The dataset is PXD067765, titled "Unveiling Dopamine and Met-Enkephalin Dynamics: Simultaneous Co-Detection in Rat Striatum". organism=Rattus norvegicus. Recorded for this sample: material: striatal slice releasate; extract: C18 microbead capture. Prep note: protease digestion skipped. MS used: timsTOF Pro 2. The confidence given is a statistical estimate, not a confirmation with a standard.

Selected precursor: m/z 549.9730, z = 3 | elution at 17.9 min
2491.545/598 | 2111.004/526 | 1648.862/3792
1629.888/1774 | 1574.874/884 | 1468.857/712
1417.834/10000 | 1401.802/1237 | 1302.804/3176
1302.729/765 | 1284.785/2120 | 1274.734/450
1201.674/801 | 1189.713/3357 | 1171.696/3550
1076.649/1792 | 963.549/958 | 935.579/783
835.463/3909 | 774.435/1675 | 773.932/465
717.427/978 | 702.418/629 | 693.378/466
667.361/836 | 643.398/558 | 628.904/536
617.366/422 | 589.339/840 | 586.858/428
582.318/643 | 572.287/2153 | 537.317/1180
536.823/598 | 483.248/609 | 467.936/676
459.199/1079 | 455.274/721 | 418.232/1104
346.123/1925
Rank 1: TEDLILKPGVVHVID, probability 99%
Modifications: none
Explained intensity: 70%
Residues whose order the peaks leave open: P8-V10, I14-D15
Matched peaks:
| m/z | ion |
|---|---|
| 346.123 | b3 |
| 418.232 | y8^2 |
| 459.199 | b4 |
| 483.248 | y4 |
| 572.287 | b5 |
| 582.318 | y5 |
| 586.858 | y11-17^2 |
| 589.339 | int(PGVVHV) |
| 643.398 | y12-17^2 |
| 667.361 | b6-18 |
| 773.932 | y14^2 |
| 835.463 | y8 |
| 963.549 | y9 |
| 1076.649 | y10 |
| 1171.696 | y11-18 |
| 1189.713 | y11 |
| 1274.734 | a12 |
| 1284.785 | y12-18 |
| 1302.729 | b12 |
| 1302.804 | y12 |
| 1401.802 | b13 |
| 1417.834 | y13 |